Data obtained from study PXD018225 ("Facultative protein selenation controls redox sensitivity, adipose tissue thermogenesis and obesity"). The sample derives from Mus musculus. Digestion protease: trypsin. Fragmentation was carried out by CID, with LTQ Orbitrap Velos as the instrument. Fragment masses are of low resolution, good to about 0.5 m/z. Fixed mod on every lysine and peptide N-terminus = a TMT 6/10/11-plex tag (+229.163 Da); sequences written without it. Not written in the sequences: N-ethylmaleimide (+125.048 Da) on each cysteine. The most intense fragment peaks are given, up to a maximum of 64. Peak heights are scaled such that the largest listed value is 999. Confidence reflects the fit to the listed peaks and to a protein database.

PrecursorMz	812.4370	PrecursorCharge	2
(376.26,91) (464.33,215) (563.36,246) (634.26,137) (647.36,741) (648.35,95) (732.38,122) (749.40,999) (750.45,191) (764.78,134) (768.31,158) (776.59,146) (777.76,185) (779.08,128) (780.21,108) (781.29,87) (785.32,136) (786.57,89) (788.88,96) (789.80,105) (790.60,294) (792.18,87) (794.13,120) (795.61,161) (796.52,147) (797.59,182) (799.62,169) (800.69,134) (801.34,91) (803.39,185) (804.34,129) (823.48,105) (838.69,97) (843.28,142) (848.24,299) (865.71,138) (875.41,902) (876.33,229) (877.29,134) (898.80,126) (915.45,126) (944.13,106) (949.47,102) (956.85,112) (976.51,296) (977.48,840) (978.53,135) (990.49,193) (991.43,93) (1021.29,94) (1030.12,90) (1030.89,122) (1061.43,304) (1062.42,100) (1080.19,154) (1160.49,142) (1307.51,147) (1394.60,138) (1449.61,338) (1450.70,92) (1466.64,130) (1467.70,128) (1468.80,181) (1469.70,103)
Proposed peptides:
- SFVADVEPIFDR (confident)
Formula: C72[13C]4H115N16[15N]O22
Error: +5.4 ppm
Matched intensity: 51%
From protein: Prolyl hydroxylase EGLN3 (Egln3, Q91UZ4)
Species: Mus musculus
Residues the ladder does not order: V6-E7, P8-D11
Identified fragments:
(376.26,91)[unknown] (464.33,215)[b2] (563.36,246)[b3] (634.26,137)[b4] (647.36,741)[y5] (648.35,95)[y5 isotope] (732.38,122)[unknown] (749.40,999)[b5] (750.45,191)[b5 isotope] (764.78,134)[unknown] (768.31,158)[unknown] (776.59,146)[unknown] (777.76,185)[unknown] (779.08,128)[unknown] (780.21,108)[unknown] (781.29,87)[unknown] (785.32,136)[unknown] (786.57,89)[unknown] (788.88,96)[unknown] (789.80,105)[unknown] (790.60,294)[unknown] (792.18,87)[unknown] (794.13,120)[unknown] (795.61,161)[unknown] (796.52,147)[unknown] (797.59,182)[unknown] (799.62,169)[unknown] (800.69,134)[unknown] (801.34,91)[unknown] (803.39,185)[p-H2O^2+] (804.34,129)[unknown] (823.48,105)[unknown] (838.69,97)[unknown] (843.28,142)[unknown] (848.24,299)[unknown] (865.71,138)[unknown] (875.41,902)[y7] (876.33,229)[y7 isotope] (877.29,134)[unknown] (898.80,126)[unknown] (915.45,126)[unknown] (944.13,106)[unknown] (949.47,102)[unknown] (956.85,112)[unknown] (976.51,296)[unknown] (977.48,840)[b7] (978.53,135)[b7 isotope] (990.49,193)[y8] (991.43,93)[y8 isotope] (1021.29,94)[unknown] (1030.12,90)[unknown] (1030.89,122)[unknown] (1061.43,304)[y9] (1062.42,100)[y9 isotope] (1080.19,154)[unknown] (1160.49,142)[y10] (1307.51,147)[y11] (1394.60,138)[unknown] (1449.61,338)[b11] (1450.70,92)[b11 isotope] (1466.64,130)[unknown] (1467.70,128)[unknown] (1468.80,181)[unknown] (1469.70,103)[unknown]